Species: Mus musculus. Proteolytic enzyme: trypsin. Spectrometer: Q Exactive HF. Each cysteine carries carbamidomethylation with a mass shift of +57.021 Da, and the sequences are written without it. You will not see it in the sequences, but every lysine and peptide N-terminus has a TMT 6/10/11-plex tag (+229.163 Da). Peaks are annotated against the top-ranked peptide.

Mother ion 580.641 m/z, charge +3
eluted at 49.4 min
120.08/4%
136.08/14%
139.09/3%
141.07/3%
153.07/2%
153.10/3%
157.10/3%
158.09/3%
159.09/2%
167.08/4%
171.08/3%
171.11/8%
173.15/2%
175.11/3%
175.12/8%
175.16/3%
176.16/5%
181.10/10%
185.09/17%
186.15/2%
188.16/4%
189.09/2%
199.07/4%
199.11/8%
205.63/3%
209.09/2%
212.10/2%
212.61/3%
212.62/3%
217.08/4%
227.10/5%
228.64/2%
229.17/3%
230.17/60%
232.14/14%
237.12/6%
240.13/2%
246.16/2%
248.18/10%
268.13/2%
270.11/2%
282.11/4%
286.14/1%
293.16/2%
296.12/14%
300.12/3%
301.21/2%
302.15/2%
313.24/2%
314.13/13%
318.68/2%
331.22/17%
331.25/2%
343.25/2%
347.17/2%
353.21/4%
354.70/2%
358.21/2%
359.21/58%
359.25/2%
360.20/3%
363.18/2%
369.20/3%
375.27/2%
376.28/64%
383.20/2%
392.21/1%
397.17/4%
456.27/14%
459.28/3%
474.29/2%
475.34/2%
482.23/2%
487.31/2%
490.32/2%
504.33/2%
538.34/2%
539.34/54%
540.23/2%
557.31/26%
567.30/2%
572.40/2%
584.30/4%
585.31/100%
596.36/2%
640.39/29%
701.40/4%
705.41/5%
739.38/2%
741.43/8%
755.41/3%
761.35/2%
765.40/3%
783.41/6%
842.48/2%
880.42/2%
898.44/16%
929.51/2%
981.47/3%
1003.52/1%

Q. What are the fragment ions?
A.
y1+	376.28
y2+	539.34
y3+	640.39
y4+	741.43
y5+	842.48
b1+	359.21
b2+	456.27
b3+	585.31
b5+	783.41
b6+	898.44
y1-NH3+	359.25
b3-H2O+	567.30
b5-H2O+	765.40
b6-H2O+	880.42
b7-H2O+	981.47
a1+	331.22
a3+	557.31
a5+	755.41
int PT-CO	171.11
int PT-H2O	181.10
int TD-CO	189.09
int TD-H2O	199.07
int PT	199.11
int PE-H2O	209.09
int TD	217.08
int PE	227.10
int PTD-H2O	296.12
int PTD	314.13
int PEPTD	540.23
imm. Y	136.08
tag ion	230.17

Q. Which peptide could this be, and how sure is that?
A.
1. EPEPTDTTTYK | 0.99

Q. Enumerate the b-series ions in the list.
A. b1, b2, b3, b5 and b6.